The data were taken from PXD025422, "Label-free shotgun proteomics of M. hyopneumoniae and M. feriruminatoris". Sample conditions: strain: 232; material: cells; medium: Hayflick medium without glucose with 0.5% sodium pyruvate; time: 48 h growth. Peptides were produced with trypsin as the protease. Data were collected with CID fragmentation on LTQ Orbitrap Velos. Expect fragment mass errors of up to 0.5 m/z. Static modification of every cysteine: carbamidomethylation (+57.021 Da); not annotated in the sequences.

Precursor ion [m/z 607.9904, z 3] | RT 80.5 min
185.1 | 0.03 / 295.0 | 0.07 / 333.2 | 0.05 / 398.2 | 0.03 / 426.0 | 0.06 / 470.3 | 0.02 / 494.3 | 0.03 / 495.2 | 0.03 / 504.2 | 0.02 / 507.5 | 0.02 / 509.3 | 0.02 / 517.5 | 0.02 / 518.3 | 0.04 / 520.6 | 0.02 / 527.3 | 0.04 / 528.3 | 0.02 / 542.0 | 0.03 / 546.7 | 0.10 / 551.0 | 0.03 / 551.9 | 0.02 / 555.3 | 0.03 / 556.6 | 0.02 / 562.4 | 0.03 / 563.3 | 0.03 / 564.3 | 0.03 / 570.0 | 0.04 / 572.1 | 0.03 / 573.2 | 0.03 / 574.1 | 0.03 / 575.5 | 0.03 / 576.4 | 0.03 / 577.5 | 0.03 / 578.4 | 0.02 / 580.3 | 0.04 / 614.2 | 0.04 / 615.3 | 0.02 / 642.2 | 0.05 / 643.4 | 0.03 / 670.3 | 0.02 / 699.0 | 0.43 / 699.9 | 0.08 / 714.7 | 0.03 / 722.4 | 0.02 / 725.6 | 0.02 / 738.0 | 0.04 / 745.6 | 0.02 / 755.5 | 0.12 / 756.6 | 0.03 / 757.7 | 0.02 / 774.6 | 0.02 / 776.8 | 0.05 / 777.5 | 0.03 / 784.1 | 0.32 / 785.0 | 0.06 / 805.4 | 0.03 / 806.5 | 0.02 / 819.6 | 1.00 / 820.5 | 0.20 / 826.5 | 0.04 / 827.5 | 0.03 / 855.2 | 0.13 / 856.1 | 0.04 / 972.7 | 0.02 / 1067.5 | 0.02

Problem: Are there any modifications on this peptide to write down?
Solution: Nope.

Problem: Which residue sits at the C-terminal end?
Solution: Lysine, K.

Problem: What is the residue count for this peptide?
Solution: 17 residues long.

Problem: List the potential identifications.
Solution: LAAGIGNIHGIYPPDWK, secure, 99%

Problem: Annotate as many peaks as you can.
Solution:
- y15++, 819.6
- y12++, 699.0
- y14++, 784.1
- y16++, 855.2
- y13++, 755.5
- y15+++, 546.7
- b5+, 426.0
- y2+, 333.2
- y5+, 642.2
- y6+, 805.4
- b2+, 185.1
- y5+ M+1, 643.4
- y11++, 670.3
- b11++, 509.3
- y6+ M+1, 806.5

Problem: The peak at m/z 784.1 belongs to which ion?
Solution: It is y14++ at m/z 784.1: the last 14 residues (GIGNIHGIYPPDWK), charge 2+.

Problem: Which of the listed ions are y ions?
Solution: y2, y5, y6, y11, y12, y13, y14, y15 and y16.

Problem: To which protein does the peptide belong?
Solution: Fructose-bisphosphate aldolase (fba, Q602D6, Mesomycoplasma hyopneumoniae), residues 170 to 186.

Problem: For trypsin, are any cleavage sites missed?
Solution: There are none.